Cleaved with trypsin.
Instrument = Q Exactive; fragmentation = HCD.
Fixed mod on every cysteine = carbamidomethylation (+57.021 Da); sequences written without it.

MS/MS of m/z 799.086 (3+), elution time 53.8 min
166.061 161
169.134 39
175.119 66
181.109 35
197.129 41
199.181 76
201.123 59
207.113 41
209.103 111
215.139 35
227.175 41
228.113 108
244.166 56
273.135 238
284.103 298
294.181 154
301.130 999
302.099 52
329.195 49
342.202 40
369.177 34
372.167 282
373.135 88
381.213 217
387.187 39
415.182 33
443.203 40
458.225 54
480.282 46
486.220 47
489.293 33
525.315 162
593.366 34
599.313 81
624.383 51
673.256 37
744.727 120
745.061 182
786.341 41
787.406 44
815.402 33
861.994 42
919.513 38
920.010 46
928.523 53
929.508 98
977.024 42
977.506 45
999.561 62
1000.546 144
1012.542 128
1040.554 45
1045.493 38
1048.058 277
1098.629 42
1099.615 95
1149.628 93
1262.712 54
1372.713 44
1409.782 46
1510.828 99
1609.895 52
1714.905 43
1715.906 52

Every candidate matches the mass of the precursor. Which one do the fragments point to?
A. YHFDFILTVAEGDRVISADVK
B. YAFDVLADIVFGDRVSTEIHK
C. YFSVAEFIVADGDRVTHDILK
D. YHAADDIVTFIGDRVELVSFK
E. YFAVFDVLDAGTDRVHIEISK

D, YHAADDIVTFIGDRVELVSFK.

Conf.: high
Fragment annotation:
181.109 → internal HA-CO
201.123 → internal VT
209.103 → internal HA
273.135 → a2
294.181 → y2
301.130 → b2
302.099 → internal ADD
342.202 → internal VEL
372.167 → b3
373.135 → internal AADD
381.213 → y3
415.182 → internal ADDI
443.203 → b4
480.282 → y4
489.293 → y8 2+
593.366 → y5
673.256 → b6
744.727 → y20 3+
745.061 → y20 3+ isotope
786.341 → b7
861.994 → y15 2+
919.513 → y16 2+
920.010 → y16 2+ isotope
977.024 → y17 2+
1012.542 → y18 2+
1048.058 → y19 2+
1149.628 → y10
1262.712 → y11
1409.782 → y12
1510.828 → y13
1609.895 → y14